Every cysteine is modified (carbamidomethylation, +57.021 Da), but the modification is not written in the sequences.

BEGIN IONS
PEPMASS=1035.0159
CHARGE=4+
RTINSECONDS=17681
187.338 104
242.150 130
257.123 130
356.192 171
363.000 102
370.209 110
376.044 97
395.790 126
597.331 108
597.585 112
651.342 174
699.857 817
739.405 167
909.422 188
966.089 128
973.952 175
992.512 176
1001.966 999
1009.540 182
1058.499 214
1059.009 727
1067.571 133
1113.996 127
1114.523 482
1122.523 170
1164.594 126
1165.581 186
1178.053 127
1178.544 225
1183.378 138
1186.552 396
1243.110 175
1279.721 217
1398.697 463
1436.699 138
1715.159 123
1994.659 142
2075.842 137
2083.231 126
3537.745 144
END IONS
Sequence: QNLLQAAGNVGQASGELLQQIGESDTDPHFQDALMQLAK selected as M+1
Conf.: probable, 90%
Mods: none
Molecular formula: C176H283N51O62S
Neutral mass: 4136.034 Da (M+1 peak)
Order not shown by the fragments: Q1-L3, L4-Q5, G8-V10, G11-L17, G22-D27, F30-K39
What each peak is: [(1164.594, "y10"), (651.342, "y11(2+)"), (1398.697, "y12"), (699.857, "y12(2+)"), (1001.966, "y18(2+)"), (1058.499, "y19(2+)"), (1122.523, "y20(2+)"), (1186.552, "y21(2+)"), (1243.110, "y22(2+)"), (356.192, "b3"), (597.331, "b5"), (739.405, "b7"), (1009.540, "b10"), (1113.996, "y20-NH3(2+)"), (1178.053, "y21-NH3(2+)"), (992.512, "b10-NH3"), (242.150, "int. LQ"), (257.123, "int. QQ"), (370.209, "int. LQQ"), (1059.009, "y19(2+) isotope")]

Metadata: Taxon: Homo sapiens. enzyme=trypsin. Frag. method: HCD.